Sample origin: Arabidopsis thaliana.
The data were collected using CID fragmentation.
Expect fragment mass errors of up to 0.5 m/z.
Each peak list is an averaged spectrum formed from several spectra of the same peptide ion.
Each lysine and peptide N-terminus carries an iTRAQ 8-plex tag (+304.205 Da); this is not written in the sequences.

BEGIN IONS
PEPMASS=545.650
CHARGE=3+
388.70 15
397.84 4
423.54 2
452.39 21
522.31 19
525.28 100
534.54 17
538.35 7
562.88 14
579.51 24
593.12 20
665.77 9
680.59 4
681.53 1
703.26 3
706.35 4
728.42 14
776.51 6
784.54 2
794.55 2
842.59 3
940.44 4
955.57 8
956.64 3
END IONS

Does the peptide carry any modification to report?
No, none.

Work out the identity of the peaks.
y2 +AK (522.31), y3 +G (579.51), y4 +T (680.59), y5 +N (794.55), y5^2 (397.84), b1 +F (452.39), b3 +FE (728.42), b5 +LN (955.57), b8^2 +TGA (593.12), y5-H2O (776.51), y4+i (681.53), b5+i (956.64)

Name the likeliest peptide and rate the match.
FFELNTGAK
Assignment confidence: 0.99
Competing matches: none

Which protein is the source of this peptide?
Aldo-keto reductase family 4 member C8 (AKR4C8, O80944), residues 7 to 15 (other genes whose proteins hold it: 1).

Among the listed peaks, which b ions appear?
b1, b3, b5 and b8.

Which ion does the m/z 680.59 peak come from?
m/z 680.59 is due to y4, that is, the last 4 residues (TGAK), charge 1+.

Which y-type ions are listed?
y2, y3, y4 and y5.